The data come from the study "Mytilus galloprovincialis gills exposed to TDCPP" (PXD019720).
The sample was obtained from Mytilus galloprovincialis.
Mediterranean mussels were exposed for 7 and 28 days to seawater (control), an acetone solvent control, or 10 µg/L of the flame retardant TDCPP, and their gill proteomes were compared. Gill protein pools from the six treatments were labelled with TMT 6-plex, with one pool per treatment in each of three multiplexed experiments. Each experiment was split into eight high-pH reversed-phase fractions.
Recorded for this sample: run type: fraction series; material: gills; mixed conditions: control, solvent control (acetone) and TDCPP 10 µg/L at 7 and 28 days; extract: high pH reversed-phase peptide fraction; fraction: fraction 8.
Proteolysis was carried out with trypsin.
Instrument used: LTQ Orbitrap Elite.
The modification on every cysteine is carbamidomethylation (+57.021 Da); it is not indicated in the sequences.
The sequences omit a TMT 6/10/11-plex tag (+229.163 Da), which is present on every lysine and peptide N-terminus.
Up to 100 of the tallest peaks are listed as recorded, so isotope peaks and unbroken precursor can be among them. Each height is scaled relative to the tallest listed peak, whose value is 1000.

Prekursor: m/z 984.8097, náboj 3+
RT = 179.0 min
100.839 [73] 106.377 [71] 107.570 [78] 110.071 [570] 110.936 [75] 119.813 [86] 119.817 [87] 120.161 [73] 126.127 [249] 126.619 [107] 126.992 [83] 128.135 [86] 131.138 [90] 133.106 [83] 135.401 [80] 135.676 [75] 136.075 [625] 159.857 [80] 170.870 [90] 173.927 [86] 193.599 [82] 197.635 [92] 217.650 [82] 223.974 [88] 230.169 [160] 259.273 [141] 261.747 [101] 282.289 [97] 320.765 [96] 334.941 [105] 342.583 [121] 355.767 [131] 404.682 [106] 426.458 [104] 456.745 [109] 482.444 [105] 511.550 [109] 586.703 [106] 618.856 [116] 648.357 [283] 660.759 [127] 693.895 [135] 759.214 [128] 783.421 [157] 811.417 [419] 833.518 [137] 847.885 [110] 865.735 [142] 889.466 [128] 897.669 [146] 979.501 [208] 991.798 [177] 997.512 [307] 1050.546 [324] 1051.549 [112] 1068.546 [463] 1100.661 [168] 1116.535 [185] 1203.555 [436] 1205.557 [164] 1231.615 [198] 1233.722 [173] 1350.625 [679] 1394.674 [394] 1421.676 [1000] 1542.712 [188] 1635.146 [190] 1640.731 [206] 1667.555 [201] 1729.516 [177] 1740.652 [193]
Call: SVMTYVSAYYHAFSGAQQAETAANR
Assignment confidence: 90%
Formula: C127[13C]4H195N34[15N]O41S | Theoretical neutral mass: 2951.4075 Da | Precursor error: -0.1 ppm | Share of listed intensity explained: 54% | Backbone bonds with an ion: 10 of 24 | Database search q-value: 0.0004 | Precursor neutral mass: 2951.407 Da
Annotated peaks:
y11: 1116.535
y12 +S: 1203.555
y13 +F: 1350.625
y14 +A: 1421.676
b4: 648.357
b5 +Y: 811.417
b7 +VS: 997.512
b8 +A: 1068.546
b9 +Y: 1231.615
b10 +Y: 1394.674
b7-H2O: 979.501
b8-H2O: 1050.546
a5: 783.421
immonium H: 110.071
immonium Y: 136.075
tag ion: 230.169
reporter: 126.127
reporter: 128.135
reporter: 131.138
b8-H2O 13C: 1051.549